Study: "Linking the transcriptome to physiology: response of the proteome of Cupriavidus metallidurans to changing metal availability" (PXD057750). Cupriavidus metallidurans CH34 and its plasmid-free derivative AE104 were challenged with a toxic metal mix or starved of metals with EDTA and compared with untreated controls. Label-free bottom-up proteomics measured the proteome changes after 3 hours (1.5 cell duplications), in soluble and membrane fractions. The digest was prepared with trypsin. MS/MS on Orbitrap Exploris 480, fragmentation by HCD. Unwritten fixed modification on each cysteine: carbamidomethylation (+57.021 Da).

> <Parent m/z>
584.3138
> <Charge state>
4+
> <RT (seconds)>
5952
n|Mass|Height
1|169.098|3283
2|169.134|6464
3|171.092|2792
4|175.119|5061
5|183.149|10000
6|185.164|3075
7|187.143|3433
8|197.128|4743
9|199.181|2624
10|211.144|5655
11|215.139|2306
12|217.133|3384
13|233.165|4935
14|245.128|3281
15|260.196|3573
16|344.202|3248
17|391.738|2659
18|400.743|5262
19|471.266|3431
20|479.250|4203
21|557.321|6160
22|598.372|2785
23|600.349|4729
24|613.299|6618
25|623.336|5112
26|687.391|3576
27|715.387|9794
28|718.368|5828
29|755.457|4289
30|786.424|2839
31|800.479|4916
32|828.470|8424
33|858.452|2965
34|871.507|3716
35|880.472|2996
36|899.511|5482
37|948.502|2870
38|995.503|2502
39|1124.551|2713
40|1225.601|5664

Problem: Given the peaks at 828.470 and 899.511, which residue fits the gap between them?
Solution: Gap: 71.041 | Match: alanine (A) | Residue mass: 71.037

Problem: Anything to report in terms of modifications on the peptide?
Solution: The answer is no.

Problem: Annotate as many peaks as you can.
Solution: y2 (260.196), y5 (623.336), y7 (880.472), y8 (995.503), y9 (1124.551), y10 (1225.601), y10 2+ (613.299), y12 2+ (718.368), y12 3+ (479.250), b5 (471.266), b7 (715.387), b8 (828.470), b9 (899.511), a7 (687.391), a8 (800.479), a9 (871.507)

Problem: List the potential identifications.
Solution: GSGLRPFLAPLTEDEKAEYLK (very strong, 99%)